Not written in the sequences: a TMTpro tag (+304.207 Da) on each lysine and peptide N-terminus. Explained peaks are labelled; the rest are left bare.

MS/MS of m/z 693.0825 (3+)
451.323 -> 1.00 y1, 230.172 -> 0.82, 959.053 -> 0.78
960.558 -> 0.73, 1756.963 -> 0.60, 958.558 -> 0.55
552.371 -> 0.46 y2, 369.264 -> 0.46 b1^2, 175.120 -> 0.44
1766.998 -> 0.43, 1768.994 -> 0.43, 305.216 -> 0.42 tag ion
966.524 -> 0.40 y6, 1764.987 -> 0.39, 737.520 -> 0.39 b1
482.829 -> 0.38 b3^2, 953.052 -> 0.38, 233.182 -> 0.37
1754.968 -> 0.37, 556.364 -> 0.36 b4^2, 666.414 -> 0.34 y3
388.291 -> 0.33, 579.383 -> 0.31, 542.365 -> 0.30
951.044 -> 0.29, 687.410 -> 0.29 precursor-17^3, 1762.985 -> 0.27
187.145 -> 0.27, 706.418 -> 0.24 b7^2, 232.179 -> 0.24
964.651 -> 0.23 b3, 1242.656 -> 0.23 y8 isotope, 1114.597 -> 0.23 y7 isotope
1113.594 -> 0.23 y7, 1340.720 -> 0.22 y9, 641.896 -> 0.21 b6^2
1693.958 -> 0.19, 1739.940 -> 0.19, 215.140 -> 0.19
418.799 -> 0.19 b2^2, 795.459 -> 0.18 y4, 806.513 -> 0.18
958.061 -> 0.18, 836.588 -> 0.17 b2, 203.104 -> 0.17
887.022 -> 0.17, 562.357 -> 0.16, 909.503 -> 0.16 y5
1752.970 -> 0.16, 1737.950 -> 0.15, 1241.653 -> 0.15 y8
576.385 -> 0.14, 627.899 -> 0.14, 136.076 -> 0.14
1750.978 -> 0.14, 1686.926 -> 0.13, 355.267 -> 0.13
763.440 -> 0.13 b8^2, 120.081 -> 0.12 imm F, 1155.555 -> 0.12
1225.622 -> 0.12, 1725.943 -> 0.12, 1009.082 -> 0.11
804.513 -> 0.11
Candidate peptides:
- KVQFGNENTK (prob. 0.99)
Modifications: only the fixed ones; Formula: C74[13C]21H156N18[15N]6O26; Precursor error: +5.2 ppm; Matched intensity: 39%; Bonds covered: 9 of 9; Protein: RNA-binding protein 26 (Rbm26, Q6NZN0); Residues: 529-538; Residues whose order the peaks leave open: none

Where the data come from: organism=Mus musculus. Cleavage enzyme: trypsin. Spectra were acquired by HCD fragmentation; the instrument was Orbitrap Exploris 480.